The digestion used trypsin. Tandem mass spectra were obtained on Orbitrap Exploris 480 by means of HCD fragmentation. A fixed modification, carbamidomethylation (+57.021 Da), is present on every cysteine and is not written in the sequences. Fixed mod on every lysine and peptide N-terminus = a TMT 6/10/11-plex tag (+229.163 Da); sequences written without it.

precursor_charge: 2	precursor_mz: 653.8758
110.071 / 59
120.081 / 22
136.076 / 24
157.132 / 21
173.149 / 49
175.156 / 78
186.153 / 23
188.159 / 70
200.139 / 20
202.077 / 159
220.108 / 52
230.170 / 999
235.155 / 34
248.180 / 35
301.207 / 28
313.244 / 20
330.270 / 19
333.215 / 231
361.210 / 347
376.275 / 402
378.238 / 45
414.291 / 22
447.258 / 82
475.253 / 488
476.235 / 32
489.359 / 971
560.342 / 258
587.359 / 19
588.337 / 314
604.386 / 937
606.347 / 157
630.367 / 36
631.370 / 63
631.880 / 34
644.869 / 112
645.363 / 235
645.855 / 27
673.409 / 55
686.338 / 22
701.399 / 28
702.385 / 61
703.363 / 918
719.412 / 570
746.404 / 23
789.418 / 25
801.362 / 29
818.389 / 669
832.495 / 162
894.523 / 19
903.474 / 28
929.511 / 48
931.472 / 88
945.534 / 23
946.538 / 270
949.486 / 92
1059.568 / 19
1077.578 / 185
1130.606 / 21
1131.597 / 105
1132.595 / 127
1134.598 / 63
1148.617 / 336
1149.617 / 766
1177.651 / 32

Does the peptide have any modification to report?
No, none to report.

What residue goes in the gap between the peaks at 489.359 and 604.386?
Measured gap 115.027 versus residue mass 115.027: a match to aspartate (D).

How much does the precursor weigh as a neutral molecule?
1305.737 Da, where the mass equals 2 times (m/z − 1.00728).

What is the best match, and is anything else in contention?
1. MNIDDLK [confident, 99%]

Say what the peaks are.
230.170,tag ion
333.215,a1
361.210,b1
376.275,y1
447.258,a2
475.253,b2
489.359,y2
560.342,a3
587.359,y3-17
588.337,b3
604.386,y3
644.869,prec-18^2
645.363,prec-17^2
686.338,b4-17
701.399,y4-18
702.385,y4-17
703.363,b4
719.412,y4
801.362,b5-17
818.389,b5
832.495,y5
903.474,a6
929.511,y6-17
931.472,b6
946.538,y6

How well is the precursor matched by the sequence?
The calculated value is m/z 653.8757, and the resulting error is +0.2 ppm.